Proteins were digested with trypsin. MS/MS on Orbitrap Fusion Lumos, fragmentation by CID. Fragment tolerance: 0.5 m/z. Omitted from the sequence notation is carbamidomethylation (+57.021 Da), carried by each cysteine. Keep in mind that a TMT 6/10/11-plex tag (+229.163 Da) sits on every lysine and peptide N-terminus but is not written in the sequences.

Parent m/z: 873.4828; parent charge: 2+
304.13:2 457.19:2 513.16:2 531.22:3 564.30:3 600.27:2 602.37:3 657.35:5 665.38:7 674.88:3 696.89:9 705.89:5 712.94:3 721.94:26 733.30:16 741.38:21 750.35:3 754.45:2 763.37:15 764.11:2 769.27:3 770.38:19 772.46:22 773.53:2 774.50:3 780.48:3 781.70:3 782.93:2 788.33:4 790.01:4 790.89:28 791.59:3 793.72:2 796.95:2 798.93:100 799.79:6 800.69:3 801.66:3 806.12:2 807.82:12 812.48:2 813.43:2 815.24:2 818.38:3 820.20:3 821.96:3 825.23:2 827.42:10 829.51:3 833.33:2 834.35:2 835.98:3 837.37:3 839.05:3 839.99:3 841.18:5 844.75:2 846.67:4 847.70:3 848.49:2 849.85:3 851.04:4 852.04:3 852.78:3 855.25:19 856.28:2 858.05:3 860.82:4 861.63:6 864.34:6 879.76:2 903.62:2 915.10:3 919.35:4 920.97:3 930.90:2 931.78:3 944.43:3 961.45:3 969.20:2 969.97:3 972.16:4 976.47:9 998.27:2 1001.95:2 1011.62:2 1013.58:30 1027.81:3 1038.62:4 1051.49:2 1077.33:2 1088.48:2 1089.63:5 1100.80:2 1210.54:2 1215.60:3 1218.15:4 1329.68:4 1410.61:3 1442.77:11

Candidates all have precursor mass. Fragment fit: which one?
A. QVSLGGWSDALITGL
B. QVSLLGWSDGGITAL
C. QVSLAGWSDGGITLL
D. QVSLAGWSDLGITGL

Final answer: B, QVSLLGWSDGGITAL.

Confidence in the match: very high
Peaks accounted for: 304.13 [y3]; 531.22 [y6]; 733.30 [y8]; 919.35 [y9]; 976.47 [y10]; 1089.63 [y11]; 457.19 [b2]; 657.35 [b4]; 770.38 [b5]; 827.42 [b6]; 1013.58 [b7]; 1215.60 [b9]; 1329.68 [b11]; 1442.77 [b12]